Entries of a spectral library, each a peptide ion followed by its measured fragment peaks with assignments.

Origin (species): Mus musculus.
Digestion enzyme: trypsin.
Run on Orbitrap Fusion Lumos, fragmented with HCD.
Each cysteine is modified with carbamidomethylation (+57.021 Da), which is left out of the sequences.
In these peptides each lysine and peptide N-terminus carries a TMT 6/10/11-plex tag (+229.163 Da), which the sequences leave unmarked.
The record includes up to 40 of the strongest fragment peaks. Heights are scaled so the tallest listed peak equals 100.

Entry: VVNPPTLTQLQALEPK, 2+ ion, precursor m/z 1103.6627
178.203	27	?
230.170	62	whole tag
296.160	5	int PPT
301.243	22	a1
329.238	48	b1
376.275	15	y1
400.312	6	a2
428.307	32	b2
473.328	100	y2
492.281	4	?
510.291	5	int PPTLT
514.355	15	a3
542.349	58	b3
584.360	9	y3-H2O
602.370	12	y3
638.350	7	int PPTLTQ
639.402	7	b4
715.454	9	y4
723.439	5	?
751.432	11	?
786.490	13	y5
832.991	10	y13++
837.503	8	b6
879.492	6	?
914.550	11	y6
950.527	4	?
950.586	4	b7
1027.632	10	y7
1051.630	6	b8
1063.610	7	?
1155.693	5	y8
1179.690	8	b9
1192.654	10	?
1256.735	8	y9
1292.776	5	b10
1420.832	4	b11
1491.867	5	b12
1567.921	6	y12
1664.972	13	y13
1733.990	5	b14
Probability correct: 99%

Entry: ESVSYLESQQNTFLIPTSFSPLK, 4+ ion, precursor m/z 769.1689
120.081	50	Imm-F
136.076	20	Imm-Y
159.092	15	?
178.198	29	?
178.205	56	?
216.098	10	int SQ
230.170	34	whole tag
268.129	12	?
293.710	16	y3++
327.130	10	?
355.196	15	?
376.276	100	y1
390.714	18	?
446.245	10	b2
447.313	19	?
473.328	11	?
489.360	36	y2
534.345	51	?
545.314	14	b3
570.381	10	?
572.325	15	?
586.413	93	y3
588.356	23	?
614.334	16	b4-H2O
632.346	36	b4
647.428	19	?
673.444	40	y4
767.412	15	a5
777.398	13	b5-H2O
789.384	13	?
795.408	64	b5
820.512	15	y5
907.544	12	y6
908.492	45	b6
1037.533	58	b7
1072.501	11	?
1105.643	38	y8
1124.567	16	b8
1252.625	18	b9
1380.689	13	b10
Probability correct: 99%